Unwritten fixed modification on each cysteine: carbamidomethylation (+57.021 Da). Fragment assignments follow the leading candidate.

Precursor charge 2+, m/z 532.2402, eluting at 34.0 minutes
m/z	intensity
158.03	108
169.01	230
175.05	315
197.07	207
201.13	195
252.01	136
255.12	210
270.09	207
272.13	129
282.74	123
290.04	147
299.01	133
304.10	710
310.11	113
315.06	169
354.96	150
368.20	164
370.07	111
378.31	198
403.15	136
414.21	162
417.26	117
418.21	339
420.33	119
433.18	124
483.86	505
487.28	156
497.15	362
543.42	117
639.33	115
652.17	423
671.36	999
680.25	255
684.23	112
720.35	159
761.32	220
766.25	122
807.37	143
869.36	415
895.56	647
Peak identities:
mz,ion
175.05,y(1) +R
304.10,y(2) +E
766.25,y(6)
895.56,y(7) +E
483.86,y(8)^2+ +A
169.01,b(2) +PA
158.03,y(1)-NH3
270.09,a(3)
Proposed peptide: PAESYPDER
Probability correct: 99%
Monoisotopic mass: 1062.4618 Da | Precursor mass error: +3.8 ppm | Explained intensity: 30% | Neutral mass: 1062.466 Da

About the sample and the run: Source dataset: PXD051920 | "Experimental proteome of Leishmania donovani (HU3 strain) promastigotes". Source species: Leishmania donovani. Conditions of this sample: strain: HU3; material: promastigote cells; time: mid-logarithmic growth phase; medium: RPMI with 10% fetal bovine serum and hemin. Proteolytic enzyme: trypsin. Mass spectrometer: LTQ Orbitrap Velos. Fragment m/z values are accurate only to about 0.5.